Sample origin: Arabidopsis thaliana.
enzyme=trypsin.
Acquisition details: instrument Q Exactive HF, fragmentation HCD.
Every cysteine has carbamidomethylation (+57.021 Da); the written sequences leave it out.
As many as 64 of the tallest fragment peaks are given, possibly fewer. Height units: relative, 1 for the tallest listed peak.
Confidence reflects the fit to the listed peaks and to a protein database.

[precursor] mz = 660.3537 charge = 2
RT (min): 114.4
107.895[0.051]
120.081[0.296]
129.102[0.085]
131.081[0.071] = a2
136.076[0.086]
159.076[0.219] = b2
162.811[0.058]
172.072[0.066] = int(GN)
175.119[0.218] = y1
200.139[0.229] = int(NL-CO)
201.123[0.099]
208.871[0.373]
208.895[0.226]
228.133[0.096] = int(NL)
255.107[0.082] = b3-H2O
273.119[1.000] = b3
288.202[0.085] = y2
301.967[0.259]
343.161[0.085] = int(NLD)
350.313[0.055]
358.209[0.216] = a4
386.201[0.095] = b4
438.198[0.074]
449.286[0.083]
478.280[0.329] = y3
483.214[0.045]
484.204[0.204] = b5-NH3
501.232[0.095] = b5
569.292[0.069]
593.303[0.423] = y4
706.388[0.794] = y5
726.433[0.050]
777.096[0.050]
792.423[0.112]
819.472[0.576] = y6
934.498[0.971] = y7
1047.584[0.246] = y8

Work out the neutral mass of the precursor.
Neutral mass = 2 × (m/z − 1.00728) = 1318.693 Da.

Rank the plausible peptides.
TGNLDLLDW[Trp->Kynurenin]LR
Match confidence: 90%
Other possibilities: nothing close

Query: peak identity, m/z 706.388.
m/z 706.388, ion y5, the last 5 residues (LDWLR), charge 1+.

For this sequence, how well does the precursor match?
Theoretical m/z = 660.3513, thus error = +3.6 ppm.

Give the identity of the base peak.
You are looking at b3 at m/z 273.119, which corresponds to the first 3 residues (TGN), charge 1+.